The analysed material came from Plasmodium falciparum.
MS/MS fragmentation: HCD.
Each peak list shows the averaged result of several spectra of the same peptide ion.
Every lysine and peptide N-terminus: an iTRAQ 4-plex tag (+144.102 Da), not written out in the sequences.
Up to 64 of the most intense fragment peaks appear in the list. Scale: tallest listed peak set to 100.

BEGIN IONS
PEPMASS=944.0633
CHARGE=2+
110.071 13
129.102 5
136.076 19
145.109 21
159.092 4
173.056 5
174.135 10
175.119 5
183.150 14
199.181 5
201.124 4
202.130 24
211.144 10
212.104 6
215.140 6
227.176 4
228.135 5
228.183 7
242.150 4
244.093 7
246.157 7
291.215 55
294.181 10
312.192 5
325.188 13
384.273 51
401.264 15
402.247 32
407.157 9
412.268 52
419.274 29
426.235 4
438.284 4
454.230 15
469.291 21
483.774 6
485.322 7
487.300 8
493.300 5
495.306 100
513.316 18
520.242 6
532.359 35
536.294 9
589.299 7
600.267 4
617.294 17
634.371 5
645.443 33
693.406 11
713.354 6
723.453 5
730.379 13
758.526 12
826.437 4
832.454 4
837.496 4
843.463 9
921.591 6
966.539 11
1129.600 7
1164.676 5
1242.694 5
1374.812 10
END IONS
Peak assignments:
ion	m/z
imm. Y	136.076
whole tag	145.109
a1	174.135
PL-CO internal	183.150
IL-CO internal	199.181
b1	202.130
PL internal	211.144
LT internal	215.140
IL internal	227.176
LN internal	228.135
IQ internal	242.150
NE internal	244.093
y1	291.215
PLT-H2O internal	294.181
PLT internal	312.192
PLN internal	325.188
a3	384.273
y2-H2O	401.264
y2-NH3	402.247
NEY internal	407.157
b3	412.268
y2	419.274
TPLN internal	426.235
PLNE internal	454.230
a4	485.322
b4-H2O	495.306
b4	513.316
LNEY internal	520.242
y3	532.359
PLNEY internal	617.294
y4	645.443
b6	723.453
PLNEYI internal	730.379
y5	758.526
b7	837.496
y6	921.591
b8	966.539
b9	1129.600
y8	1164.676
b10	1242.694
y10	1374.812
Peptide: GPLTPLNEYILIQK
Reliability: confident
Share of listed intensity explained: 82%
Bond coverage: 11 of 13
Stretches of unproven order: P2-L3, P5-L6